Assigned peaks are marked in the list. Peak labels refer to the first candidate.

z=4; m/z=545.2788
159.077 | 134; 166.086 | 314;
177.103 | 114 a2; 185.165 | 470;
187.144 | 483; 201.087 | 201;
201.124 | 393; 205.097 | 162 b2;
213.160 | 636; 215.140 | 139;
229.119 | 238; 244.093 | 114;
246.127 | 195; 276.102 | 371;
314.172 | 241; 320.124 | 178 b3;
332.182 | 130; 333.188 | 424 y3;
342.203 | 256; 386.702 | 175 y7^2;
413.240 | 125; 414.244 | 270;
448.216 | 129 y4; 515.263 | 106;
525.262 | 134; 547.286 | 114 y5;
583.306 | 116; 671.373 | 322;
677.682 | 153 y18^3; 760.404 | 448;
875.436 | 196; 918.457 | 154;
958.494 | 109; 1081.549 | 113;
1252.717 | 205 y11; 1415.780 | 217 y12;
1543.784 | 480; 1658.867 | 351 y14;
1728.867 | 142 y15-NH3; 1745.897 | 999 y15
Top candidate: FGDLSNEYPRKVPQVDGTR [99%]
Elemental formula: C95H148N28O31; Monoisotopic mass: 2177.0865 Da; Precursor error: -0.2 ppm; Matched intensity: 33%; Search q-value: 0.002; Protein match: Cytochrome b-c1 complex subunit 1, mitochondrial (ucr-1, P98080); Species: Caenorhabditis elegans; Precursor neutral mass: 2177.086 Da

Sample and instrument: Origin (species): Caenorhabditis elegans. Recorded for this sample: strain: syp-4::ha(ie29); gfp::cosa-1(meIs8); genotype: HA-tagged SYP-4, GFP-tagged COSA-1; material: meiotic nuclei from germline; time: young adult (48 hours after L1); medium: peptone-enriched nematode growth medium with E. coli OP50; treatment: bait: anti-HA antibody (SYP-4::HA); extract: anti-HA immunoprecipitation, in-gel digestion. The protein sample was treated with chymotrypsin for digestion.